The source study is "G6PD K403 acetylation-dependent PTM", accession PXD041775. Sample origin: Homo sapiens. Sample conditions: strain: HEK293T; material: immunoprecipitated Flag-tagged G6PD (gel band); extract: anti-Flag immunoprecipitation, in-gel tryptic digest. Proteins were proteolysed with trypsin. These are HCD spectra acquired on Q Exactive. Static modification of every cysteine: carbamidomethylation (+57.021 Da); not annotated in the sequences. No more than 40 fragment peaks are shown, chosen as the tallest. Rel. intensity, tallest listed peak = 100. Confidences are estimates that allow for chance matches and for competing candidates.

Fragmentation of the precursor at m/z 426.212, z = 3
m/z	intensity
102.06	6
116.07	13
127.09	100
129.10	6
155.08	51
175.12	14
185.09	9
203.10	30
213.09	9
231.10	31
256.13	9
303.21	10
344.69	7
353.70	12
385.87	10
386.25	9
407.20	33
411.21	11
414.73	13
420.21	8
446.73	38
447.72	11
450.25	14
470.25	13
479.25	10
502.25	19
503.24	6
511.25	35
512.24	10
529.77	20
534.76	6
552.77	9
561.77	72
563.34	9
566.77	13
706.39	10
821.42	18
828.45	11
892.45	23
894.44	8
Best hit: GPTEADE(me)LM(ox)KR - good
Modifications: methylation on E7 and oxidation on M9 | Chemical formula: C52H89N15O20S | Calculated monoisotopic mass: 1275.6129 Da | Bonds covered: 9 of 10 | Protein match: Glucose-6-phosphate 1-dehydrogenase (G6PD, P11413)
Fragment ions: [(175.12, "y1"), (303.21, "y2"), (450.25, "y3"), (706.39, "y5"), (353.70, "y5++"), (821.42, "y6"), (411.21, "y6++"), (892.45, "y7"), (446.73, "y7++"), (511.25, "y8++"), (561.77, "y9++"), (407.20, "y10+++"), (155.08, "b2"), (256.13, "b3"), (386.25, "y3-CH4SO"), (344.69, "y5-H2O++"), (828.45, "y7-CH4SO"), (414.73, "y7-CH4SO++"), (479.25, "y8-CH4SO++"), (502.25, "y8-H2O++"), (529.77, "y9-CH4SO++"), (552.77, "y9-H2O++"), (127.09, "a2"), (420.21, "p-H2O+++"), (203.10, "internal-TE-CO"), (213.09, "internal-TE-H2O"), (231.10, "internal-TE"), (102.06, "immonium E")]